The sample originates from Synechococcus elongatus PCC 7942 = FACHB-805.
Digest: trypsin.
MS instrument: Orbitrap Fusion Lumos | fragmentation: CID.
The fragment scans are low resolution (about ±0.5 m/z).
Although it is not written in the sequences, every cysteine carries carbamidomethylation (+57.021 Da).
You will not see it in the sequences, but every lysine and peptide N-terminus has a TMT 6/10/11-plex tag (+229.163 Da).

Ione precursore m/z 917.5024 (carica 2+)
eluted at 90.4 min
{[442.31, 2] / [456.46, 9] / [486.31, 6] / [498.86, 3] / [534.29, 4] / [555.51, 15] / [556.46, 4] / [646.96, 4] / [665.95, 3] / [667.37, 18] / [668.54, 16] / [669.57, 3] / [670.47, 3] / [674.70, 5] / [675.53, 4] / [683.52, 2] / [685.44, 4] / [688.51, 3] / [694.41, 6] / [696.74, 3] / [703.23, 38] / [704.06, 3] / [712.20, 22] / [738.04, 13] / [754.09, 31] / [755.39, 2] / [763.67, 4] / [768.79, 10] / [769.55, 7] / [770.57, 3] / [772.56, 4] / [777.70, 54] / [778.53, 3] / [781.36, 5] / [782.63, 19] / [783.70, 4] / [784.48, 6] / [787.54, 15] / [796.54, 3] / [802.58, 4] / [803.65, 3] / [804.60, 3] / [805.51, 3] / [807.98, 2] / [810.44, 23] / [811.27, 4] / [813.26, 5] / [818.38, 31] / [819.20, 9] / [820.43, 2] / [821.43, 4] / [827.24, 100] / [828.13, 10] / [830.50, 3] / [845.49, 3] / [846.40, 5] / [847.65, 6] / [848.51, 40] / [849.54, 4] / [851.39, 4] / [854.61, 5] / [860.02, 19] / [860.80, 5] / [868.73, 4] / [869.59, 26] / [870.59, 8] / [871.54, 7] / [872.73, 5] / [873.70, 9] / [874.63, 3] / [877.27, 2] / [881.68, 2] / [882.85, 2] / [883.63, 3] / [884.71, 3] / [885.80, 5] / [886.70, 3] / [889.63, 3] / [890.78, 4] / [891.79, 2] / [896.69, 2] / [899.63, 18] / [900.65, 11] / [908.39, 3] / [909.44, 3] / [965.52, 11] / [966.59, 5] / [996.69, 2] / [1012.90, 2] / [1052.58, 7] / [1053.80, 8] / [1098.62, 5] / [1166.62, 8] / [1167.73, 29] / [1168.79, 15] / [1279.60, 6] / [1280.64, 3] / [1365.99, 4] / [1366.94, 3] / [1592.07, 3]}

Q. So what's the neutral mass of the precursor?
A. The value is 1832.990 Da, the product of (m/z − 1.00728) and 2.

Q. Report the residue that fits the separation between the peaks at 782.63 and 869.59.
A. Peak-to-peak difference 86.96; matches serine (S), residue mass 87.03.

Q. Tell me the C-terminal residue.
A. Tyrosine, i.e. Y.

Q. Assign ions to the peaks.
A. {"y6": 667.37, "y7": 781.36, "y9": 965.52, "y10": 1052.58, "y11": 1166.62, "y12": 1279.60, "b2": 456.46, "b3": 555.51, "b4": 668.54, "b5": 782.63, "b6": 869.59, "b8": 1053.80, "b9": 1167.73, "b11": 1365.99, "y8-NH3": 851.39, "b3 isotope": 556.46, "b4 isotope": 669.57, "b5 isotope": 783.70, "b6 isotope": 870.59, "b9 isotope": 1168.79, "y12 isotope": 1280.64, "b11 isotope": 1366.94}

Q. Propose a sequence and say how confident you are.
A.
#1 LLVLNSPSNPTGMVY: firm, 99%

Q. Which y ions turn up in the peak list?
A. y6, y7, y9, y10, y11 and y12.